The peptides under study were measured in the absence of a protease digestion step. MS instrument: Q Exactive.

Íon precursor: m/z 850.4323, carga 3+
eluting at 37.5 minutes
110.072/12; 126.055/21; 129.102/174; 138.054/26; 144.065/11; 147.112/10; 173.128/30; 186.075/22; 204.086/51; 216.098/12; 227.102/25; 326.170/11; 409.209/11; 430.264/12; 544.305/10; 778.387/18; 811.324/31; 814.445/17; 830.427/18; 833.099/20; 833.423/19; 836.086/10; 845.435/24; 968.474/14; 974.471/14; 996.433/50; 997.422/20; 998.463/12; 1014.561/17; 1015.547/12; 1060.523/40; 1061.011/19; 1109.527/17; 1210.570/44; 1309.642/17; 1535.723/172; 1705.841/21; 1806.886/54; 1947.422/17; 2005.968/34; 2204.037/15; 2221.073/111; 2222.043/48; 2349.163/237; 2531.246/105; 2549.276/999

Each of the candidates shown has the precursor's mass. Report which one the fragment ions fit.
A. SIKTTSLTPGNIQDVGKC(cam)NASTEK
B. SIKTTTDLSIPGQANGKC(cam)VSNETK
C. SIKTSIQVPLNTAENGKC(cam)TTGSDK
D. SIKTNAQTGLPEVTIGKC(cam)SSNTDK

Choice D, SIKTNAQTGLPEVTIGKC(cam)SSNTDK. b and y ions with a match: 5 for A, 5 for B, 5 for C and 16 for D.

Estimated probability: 0.99
Peak labels: 129.10 y1-H2O, 147.11 y1, 173.13 a2, 326.17 internal-PEV, 430.26 b4, 544.31 b5, 811.32 y7, 996.43 y9, 1014.56 b10, 1060.52 y20^2+, 1109.53 y10, 1210.57 y11, 1309.64 y12, 1535.72 y14, 1705.84 y16, 1806.89 y17, 2005.97 y19, 2204.04 y21-NH3, 2221.07 y21, 2349.16 y22, 2549.28 precursor